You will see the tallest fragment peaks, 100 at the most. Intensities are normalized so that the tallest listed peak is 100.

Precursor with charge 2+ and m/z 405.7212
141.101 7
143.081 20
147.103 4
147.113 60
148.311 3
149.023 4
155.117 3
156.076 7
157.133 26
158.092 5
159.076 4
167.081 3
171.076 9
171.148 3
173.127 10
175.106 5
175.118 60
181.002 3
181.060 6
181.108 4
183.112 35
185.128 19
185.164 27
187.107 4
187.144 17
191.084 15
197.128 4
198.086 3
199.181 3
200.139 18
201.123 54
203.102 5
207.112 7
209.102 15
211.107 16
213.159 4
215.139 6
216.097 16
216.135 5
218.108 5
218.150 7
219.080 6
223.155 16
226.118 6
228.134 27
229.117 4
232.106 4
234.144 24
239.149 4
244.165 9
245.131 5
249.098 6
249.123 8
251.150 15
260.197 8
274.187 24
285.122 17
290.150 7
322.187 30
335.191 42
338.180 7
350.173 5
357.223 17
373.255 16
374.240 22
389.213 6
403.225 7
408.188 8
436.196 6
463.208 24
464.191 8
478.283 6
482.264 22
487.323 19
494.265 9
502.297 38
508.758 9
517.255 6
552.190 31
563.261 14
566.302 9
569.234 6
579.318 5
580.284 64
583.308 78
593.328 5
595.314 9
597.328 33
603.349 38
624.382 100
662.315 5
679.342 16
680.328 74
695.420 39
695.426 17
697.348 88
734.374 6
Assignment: LNTFTSK
Confidence: 0.99
Mods: none
Elemental formula: C36H59N9O12
Mass error: -0.6 ppm
Intensity explained: 29%
Cleavages seen: 6 of 6
Protein match: Coronin-1B (CORO1B, Q9BR76)
Species: Homo sapiens
Precursor neutral mass: 809.428 Da
Order not fixed by the main ion series: none
Assigned peaks: y1 at 147.113, y2 at 234.144, y3 at 335.191, y4 at 482.264, y5 at 583.308, y6 at 697.348, b2 at 228.134, y2-H2O at 216.135, y6-H2O at 679.342, y6-NH3 at 680.328, b2-NH3 at 211.107, a2 at 200.139, TFT internal at 350.173

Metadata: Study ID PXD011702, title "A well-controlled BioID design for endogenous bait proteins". Species: Homo sapiens. Sample conditions: strain: HCT116; material: cells; treatment: doxorubicin and biotin; dose: doxorubicin 1 µM; biotin 50 µM; time: 24 h; medium: McCoy's 5A with dialyzed FBS; extract: streptavidin enrichment of biotinylated proteins. Proteins were proteolysed with trypsin. Instrument: Q Exactive. Note that fragments of known charge are reported as if singly charged.